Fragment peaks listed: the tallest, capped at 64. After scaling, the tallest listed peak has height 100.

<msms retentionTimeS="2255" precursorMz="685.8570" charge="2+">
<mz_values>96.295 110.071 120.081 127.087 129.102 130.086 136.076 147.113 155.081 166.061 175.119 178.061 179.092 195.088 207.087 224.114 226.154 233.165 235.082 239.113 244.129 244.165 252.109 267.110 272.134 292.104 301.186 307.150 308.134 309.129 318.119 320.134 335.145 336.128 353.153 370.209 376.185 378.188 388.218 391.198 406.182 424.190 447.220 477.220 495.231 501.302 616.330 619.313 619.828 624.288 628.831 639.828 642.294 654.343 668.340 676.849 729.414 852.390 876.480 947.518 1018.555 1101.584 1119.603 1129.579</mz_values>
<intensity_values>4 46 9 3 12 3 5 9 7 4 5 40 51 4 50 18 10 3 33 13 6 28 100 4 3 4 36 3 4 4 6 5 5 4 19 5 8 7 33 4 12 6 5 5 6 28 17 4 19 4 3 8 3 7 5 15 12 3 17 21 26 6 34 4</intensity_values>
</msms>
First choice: (+57.02)-GHTAAFIDLSGPK
Estimated probability: 0.65
Runners-up: GH(+57.02)TAAFIDLSGPK (prob. 0.20)
Source protein: dCTP deaminase (dcd, P63902); Location: 46-58; Organism: Escherichia coli; Observed mass: 1369.699 Da
Peak labels (first sequence): y1 (147.11), y2 (244.17), y3 (301.19), y4 (388.22), y5 (501.30), y6 (616.33), y7 (729.41), y8 (876.48), y9 (947.52), y10 (1018.56), y11 (1119.60), y12 2+ (628.83), b2 (252.11), b3 (353.15), b4 (424.19), b5 (495.23), b6 (642.29), y1-H2O (129.10), y1-NH3 (130.09), y2-H2O (226.15), y4-H2O (370.21), y11-H2O (1101.58), y12-H2O 2+ (619.83), b3-H2O (335.15), b4-H2O (406.18), b5-H2O (477.22), b6-H2O (624.29), b8-H2O (852.39), a2 (224.11), parent-H2O 2+ (676.85), internal-GP-CO (127.09), internal-GP (155.08), internal-HT (239.11), internal-TAA (244.13), internal-FID (376.19), internal-TAAF (391.20), internal-AFID (447.22), immonium H (110.07), immonium F (120.08)

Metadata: Biological source: Escherichia coli. Digestion of the proteins employed trypsin. Acquisition: HCD on Q Exactive.